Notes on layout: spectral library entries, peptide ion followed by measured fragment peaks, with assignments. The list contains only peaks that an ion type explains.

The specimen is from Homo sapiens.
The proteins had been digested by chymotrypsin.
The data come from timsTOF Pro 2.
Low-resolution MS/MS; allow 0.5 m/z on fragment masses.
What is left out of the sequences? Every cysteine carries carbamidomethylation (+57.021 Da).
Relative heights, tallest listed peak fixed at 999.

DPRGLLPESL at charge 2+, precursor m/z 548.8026
- 652.4 <999> b6
- 878.5 <365> b8
- 445.3 <357> y4
- 653.4 <356> b6 iso1
- 427.2 <147> y4-H2O
- 624.4 <137> a6
- 965.5 <128> b9
- 483.3 <123> b9 2+
- 439.8 <99> b8 2+
- 482.3 <96> y9-H2O 2+
- 966.5 <67> b9 iso1
- 491.3 <66> y9 2+
- 850.5 <66> a8
- 219.2 <45> y2
- 409.2 <37> b4-NH3
- 352.2 <30> b3-NH3
- 348.2 <28> y3
- 426.3 <28> b4
- 511.3 <26> a5
Estimated probability: 0.99

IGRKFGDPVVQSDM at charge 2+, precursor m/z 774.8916
- 599.4 <999> b11 2+
- 700.4 <849> b13 2+
- 480.2 <467> y4
- 1069.6 <368> b10
- 642.9 <303> b12 2+
- 970.5 <190> b9
- 455.3 <168> b4
- 579.3 <152> y5
- 462.2 <135> y4-H2O
- 757.4 <81> b7-NH3 or y7-H2O
- 660.4 <78> y6-H2O
Estimated probability: 0.99

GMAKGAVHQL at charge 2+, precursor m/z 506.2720
- 624.4 <999> y6
- 823.5 <583> y8
- 607.3 <492> y6-NH3
- 625.4 <454> y6 iso1
- 752.4 <366> y7
- 615.3 <304> b7
- 397.2 <251> y3
- 516.3 <236> b6
- 824.5 <204> y8 iso1
- 376.7 <203> y7 2+ or b8 2+
- 587.4 <161> a7
- 412.3 <134> y8 2+
- 567.3 <129> y5
- 427.3 <121> b5-H2O
- 445.3 <103> b5
- 806.5 <98> y8-NH3
- 479.3 <90> y4-NH3
- 498.3 <72> b6-H2O
- 243.2 <66> y2-NH3
- 496.3 <55> y4
Estimated probability: 0.99

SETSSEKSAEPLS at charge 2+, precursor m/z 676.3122
- 1036.4 <999> b10
- 567.3 <984> b11 2+
- 316.2 <770> y3
- 623.8 <447> b12 2+ or y12-H2O 2+
- 667.3 <383> precursor-H2O 2+
- 1037.4 <297> b10 iso1
- 518.8 <258> b10 2+
- 387.2 <184> b4-H2O
- 907.4 <141> b9
- 749.1 <96> b7
- 731.4 <94> y7
- 621.3 <82> b6
- 405.2 <78> b4
- 818.4 <64> b8-H2O
- 836.4 <63> b8
- 808.4 <58> a8
Estimated probability: 0.99